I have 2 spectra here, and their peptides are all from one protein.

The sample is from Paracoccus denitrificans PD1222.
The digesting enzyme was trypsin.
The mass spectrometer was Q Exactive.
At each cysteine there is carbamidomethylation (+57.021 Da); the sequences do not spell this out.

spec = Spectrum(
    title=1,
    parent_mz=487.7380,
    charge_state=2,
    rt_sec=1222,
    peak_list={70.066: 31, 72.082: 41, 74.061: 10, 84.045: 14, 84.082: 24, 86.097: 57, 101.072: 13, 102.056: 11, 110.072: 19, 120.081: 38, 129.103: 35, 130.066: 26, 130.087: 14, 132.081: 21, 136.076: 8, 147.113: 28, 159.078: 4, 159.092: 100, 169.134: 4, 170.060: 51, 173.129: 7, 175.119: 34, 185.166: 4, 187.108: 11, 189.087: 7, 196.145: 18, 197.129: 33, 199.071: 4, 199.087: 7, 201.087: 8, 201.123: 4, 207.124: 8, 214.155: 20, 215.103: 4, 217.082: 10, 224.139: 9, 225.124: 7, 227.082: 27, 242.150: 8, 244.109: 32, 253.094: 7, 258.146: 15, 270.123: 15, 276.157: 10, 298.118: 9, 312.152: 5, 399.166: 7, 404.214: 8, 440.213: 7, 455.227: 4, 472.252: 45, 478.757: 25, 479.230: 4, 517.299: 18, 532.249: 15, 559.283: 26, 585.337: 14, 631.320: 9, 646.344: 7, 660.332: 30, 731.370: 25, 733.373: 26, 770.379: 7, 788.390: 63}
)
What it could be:
* WGATSPAER [confident]
Interpreted peaks:
| m/z | ion |
|---|---|
| 70.066 | immonium P |
| 74.061 | immonium T |
| 84.045 | immonium E-H2O |
| 102.056 | immonium E |
| 159.092 | immonium W |
| 175.119 | y(1) |
| 244.109 | b(2) |
| 455.227 | y(4)-NH3 |
| 472.252 | y(4) |
| 479.230 | precursor-NH3 2+ |
| 559.283 | y(5) |
| 660.332 | y(6) |
| 731.370 | y(7) |
| 770.379 | y(8)-H2O |
| 788.390 | y(8) |

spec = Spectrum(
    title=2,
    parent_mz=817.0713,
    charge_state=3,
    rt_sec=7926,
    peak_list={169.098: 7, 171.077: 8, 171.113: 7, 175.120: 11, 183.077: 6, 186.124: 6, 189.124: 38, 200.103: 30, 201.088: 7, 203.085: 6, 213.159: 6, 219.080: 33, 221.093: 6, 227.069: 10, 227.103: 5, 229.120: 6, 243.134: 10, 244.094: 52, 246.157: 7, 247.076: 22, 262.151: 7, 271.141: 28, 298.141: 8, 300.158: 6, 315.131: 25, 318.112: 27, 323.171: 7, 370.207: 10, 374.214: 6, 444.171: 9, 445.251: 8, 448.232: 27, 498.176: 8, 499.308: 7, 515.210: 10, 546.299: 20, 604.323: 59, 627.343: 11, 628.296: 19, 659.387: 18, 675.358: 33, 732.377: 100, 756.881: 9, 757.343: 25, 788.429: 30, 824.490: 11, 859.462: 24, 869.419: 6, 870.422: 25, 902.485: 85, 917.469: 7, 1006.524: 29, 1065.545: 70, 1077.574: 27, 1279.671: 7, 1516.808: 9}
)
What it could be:
* DQAEALEIANDTLYGLGAGVWSR [confident]
Interpreted peaks:
| m/z | ion |
|---|---|
| 171.113 | internal-GL |
| 175.120 | y(1) |
| 183.077 | internal-AE-H2O |
| 200.103 | internal-QA |
| 201.088 | internal-AE |
| 221.093 | internal-YG |
| 227.069 | b(2)-NH3 |
| 243.134 | internal-LE |
| 244.094 | b(2) |
| 262.151 | y(2) |
| 315.131 | b(3) |
| 444.171 | b(4) |
| 448.232 | y(3) |
| 515.210 | b(5) |
| 604.323 | y(5) |
| 628.296 | b(6) |
| 675.358 | y(6) |
| 732.377 | y(7) |
| 757.343 | b(7) |
| 870.422 | b(8) |
| 902.485 | y(9) |
| 1065.545 | y(10) |
| 1279.671 | y(12) |

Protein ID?
Aldehyde dehydrogenase (adh, A1B4L2).

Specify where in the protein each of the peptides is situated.
WGATSPAER (74-82), DQAEALEIANDTLYGLGAGVWSR (417-439).

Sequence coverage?
The peptides cover 32 of the 508 residues, i.e. 6%.